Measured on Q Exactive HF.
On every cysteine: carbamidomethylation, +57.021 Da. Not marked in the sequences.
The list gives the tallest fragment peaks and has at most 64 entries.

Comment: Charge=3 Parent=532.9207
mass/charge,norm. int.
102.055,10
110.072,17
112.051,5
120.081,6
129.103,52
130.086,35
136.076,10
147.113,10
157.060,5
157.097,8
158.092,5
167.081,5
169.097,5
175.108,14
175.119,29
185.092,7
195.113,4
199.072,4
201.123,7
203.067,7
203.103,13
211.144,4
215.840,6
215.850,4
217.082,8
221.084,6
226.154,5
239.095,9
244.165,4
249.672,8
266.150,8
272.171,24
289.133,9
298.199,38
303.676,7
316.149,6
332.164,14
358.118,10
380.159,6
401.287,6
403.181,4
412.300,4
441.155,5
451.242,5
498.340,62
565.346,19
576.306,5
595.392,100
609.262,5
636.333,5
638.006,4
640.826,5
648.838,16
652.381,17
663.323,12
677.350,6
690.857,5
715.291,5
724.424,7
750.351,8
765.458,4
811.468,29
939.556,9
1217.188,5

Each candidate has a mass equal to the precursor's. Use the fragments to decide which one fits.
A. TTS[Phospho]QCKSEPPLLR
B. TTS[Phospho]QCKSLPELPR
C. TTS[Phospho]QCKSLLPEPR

Answer: A
Totals of matched b and y ions: 9 for A, 6 for B and 6 for C.

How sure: 98%
Ions assigned: 102.055 immonium E, 158.092 y1-NH3, 175.108 a2, 175.119 y1, 185.092 b2-H2O, 195.113 internal PP, 199.072 internal SE-H2O, 203.103 b2, 211.144 internal PL, 217.082 internal SE, 249.672 y4^2, 289.133 internal CK, 298.199 y5^2, 401.287 y3, 498.340 y4, 595.392 y5, 648.838 y11-H3PO4^2, 811.468 y7, 939.556 y8